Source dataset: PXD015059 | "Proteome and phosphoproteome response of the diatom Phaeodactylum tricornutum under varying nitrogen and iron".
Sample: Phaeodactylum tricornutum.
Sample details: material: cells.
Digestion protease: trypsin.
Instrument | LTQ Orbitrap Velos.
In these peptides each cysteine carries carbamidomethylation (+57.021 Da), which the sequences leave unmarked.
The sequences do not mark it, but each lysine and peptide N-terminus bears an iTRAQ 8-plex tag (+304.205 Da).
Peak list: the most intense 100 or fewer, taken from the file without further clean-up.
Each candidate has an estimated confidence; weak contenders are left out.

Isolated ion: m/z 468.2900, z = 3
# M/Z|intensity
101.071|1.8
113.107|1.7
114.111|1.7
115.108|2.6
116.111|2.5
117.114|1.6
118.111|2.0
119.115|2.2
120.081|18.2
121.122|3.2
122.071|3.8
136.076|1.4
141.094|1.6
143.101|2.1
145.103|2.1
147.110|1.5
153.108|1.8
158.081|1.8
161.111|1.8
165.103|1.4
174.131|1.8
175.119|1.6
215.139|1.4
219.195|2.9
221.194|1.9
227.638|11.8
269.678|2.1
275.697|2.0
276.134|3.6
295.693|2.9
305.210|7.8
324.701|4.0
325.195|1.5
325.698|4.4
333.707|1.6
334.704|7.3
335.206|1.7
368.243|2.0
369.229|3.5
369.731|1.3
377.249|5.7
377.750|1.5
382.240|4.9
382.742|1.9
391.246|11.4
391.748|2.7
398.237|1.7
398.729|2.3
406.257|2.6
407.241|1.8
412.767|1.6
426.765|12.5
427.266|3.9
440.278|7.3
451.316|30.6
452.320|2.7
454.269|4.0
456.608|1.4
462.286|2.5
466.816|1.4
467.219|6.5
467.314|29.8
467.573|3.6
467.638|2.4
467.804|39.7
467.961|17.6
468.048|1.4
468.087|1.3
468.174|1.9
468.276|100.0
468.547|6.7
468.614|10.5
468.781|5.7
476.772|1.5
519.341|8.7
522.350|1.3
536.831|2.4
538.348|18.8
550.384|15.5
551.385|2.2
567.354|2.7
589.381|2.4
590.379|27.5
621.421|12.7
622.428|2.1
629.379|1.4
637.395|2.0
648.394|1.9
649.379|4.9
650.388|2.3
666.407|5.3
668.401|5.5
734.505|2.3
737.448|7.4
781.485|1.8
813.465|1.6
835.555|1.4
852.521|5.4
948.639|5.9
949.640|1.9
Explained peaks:
ion	m/z
imm. Q	101.07
tag reporter	113.11
tag reporter	114.11
tag reporter	115.11
tag reporter	116.11
tag reporter	117.11
tag reporter	118.11
tag reporter	119.12
tag reporter	121.12
y2++	269.68
tag ion	305.21
y3-H2O++	324.70
y3-NH3++	325.20
y3++	333.71
y4-H2O++	398.24
y4-NH3++	398.73
b1+	406.26
y4++	407.24
y1+	451.32
y1+ isotope	452.32
parent-H2O+++	462.29
b2+	519.34
y2+	538.35
b3+	590.38
y3-H2O+	648.39
y3-NH3+	649.38
y3-NH3+ isotope	650.39
y3+	666.41
b4+	737.45
Sequence: TLAFQSK, 99%
Formula: C50[13C]14H107N15[15N]2O17
Matched intensity: 26%
Protein match: Guanine nucleotide-binding protein subunit beta-like protein (PTTT1_LOCUS50579, A0A8J9XCL5)
Position in protein: 276-282
Species: Phaeodactylum tricornutum
Precursor neutral mass: 1401.848 Da